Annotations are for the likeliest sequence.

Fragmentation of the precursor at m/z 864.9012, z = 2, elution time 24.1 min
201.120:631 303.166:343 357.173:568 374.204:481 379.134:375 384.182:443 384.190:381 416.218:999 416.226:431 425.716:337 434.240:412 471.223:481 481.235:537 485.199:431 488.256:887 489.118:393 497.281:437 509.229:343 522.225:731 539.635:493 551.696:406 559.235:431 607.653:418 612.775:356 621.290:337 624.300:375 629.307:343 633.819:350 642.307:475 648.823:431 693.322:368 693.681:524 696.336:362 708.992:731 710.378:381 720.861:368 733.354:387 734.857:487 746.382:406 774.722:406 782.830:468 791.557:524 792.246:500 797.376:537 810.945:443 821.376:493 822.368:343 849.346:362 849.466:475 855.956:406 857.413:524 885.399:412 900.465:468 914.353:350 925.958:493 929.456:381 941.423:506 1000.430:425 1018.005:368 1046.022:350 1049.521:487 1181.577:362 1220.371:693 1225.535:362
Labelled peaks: y4 374.204, b2 +SL 201.120, b4 +SQ 416.218, b6 +PE 642.307, b8 +DQ 885.399, b9 +D 1000.430, y4-17 357.173, y5-17 471.223, b6-18 624.300
Possible identities:
* SLSQPEDQDQINIGNA 90%
Formula: C70H113N21O30 | Monoisotopic mass: 1727.7962 Da | Precursor mass error: -4.8 ppm | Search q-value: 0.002 | Protein's organism: Mus musculus | Observed mass: 1727.788 Da

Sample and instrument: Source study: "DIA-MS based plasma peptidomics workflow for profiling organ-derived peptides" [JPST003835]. Sample from Mus musculus. Sample conditions: material: plasma; extract: endogenous peptide extract. The peptides were analyzed without enzymatic digestion. The instrument used was timsTOF HT.